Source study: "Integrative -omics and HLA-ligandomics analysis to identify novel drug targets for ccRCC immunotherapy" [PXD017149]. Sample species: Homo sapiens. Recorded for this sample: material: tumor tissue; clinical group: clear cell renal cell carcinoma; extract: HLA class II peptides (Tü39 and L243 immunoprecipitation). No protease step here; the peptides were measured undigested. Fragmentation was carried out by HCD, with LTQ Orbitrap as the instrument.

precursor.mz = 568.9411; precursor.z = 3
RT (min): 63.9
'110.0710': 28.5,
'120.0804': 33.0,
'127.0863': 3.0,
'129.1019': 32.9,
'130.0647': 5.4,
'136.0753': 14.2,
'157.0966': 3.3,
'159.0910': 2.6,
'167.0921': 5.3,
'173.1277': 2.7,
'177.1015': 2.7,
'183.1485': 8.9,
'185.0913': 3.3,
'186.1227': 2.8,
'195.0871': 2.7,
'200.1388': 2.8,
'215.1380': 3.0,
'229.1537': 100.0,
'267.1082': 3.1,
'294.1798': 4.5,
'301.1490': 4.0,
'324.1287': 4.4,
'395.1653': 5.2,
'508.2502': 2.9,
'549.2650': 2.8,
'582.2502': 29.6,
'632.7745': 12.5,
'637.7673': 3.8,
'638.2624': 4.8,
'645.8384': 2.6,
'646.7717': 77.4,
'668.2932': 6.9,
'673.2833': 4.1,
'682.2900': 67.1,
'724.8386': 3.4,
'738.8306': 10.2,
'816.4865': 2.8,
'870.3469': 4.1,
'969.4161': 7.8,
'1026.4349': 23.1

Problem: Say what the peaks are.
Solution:
  110.0710 imm(H)
  120.0804 imm(F)
  129.1019 int. VG-CO
  157.0966 int. VG
  167.0921 int. GH-CO
  186.1227 b2
  195.0871 int. GH
  229.1537 y2
  267.1082 int. HE
  301.1490 b3
  324.1287 int. GHE
  395.1653 int. GHEA
  549.2650 b5
  582.2502 b11²⁺
  637.7673 b12-H2O²⁺
  638.2624 b12-NH3²⁺
  646.7717 b12²⁺
  673.2833 b13-H2O²⁺
  682.2900 b13²⁺
  738.8306 b14²⁺
  870.3469 b8
  969.4161 b9
  1026.4349 b10

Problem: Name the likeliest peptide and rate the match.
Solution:
* KGDTFSCMVGHEALPL (prob. 99%)

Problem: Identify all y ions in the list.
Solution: y2.

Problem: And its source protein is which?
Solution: Immunoglobulin heavy constant alpha 1 (IGHA1, P01876), residues 307 to 322.